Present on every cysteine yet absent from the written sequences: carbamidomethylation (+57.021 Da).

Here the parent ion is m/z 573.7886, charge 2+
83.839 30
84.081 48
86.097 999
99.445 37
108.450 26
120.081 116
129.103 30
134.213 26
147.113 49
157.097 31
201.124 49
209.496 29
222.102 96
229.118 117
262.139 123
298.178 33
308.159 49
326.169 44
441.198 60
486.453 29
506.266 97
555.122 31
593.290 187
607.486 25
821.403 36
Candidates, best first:
* [Gln->pyro-Glu]-QTIDISPFDK	near certain, 99%
Calculated mass: 1145.5605 Da; Precursor error: +1.9 ppm; Explained intensity: 85%; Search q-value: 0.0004; From protein: Mannan endo-1,4-beta-mannosidase A (SMACR_08144, A0A8S8ZGC8); Location: 119-128; Organism: Sordaria macrospora; Precursor neutral mass: 1145.563 Da
Fragment assignments: 84.081 (imm. K-NH3), 86.097 (imm. L/I), 120.081 (imm. F), 129.103 (y1-H2O+), 147.113 (y1+), 201.124 (int. IS), 229.118 (int. ID), 262.139 (y2+), 298.178 (a3+), 308.159 (b3-H2O+), 326.169 (b3+), 441.198 (b4+), 506.266 (y4+), 593.290 (y5+), 821.403 (y7+)

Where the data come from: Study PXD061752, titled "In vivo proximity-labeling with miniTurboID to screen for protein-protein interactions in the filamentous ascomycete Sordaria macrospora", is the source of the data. Sample origin: Sordaria macrospora. Sample details: material: mycelium, biotin affinity-enriched proteins; medium: Biomalt maize medium. Proteins were subjected to digestion with trypsin. Analysis was carried out on Q Exactive HF. Processing: isotope clusters collapsed and converted to charge 1; other peaks left as measured.